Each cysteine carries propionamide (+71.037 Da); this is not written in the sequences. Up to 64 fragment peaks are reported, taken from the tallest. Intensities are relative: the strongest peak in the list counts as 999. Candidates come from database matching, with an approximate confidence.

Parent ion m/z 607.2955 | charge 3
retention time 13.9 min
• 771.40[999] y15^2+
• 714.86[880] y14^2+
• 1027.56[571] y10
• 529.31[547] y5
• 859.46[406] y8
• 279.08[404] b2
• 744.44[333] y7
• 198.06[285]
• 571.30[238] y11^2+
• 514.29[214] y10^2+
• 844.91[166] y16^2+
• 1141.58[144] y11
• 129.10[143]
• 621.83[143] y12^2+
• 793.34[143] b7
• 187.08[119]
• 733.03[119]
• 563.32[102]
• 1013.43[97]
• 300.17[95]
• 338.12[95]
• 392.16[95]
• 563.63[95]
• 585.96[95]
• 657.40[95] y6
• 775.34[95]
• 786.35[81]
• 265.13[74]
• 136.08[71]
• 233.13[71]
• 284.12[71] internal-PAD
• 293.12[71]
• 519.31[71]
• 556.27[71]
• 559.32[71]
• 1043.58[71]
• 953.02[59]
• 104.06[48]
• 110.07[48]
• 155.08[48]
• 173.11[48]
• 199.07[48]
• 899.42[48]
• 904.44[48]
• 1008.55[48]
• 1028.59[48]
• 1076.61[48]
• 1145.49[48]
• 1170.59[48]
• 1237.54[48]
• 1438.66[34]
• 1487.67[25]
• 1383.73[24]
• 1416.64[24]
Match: MM[+15.9949]LGETNPADSKPGSIR [moderate]; or M[+15.9949]MLGETNPADSKPGSIR [very low]
Source protein: Nucleoside diphosphate kinase B (LOC127374644, A0A8C4HBL2); Location: 86-102; Species: Dicentrarchus labrax; Measured neutral mass: 1818.865 Da

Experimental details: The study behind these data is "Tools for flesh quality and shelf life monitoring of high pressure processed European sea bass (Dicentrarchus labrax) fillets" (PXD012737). Organism of origin: Dicentrarchus labrax. Experimental condition: run type: pooled QC. Cleaved with trypsin. Source instrument: TripleTOF 5600.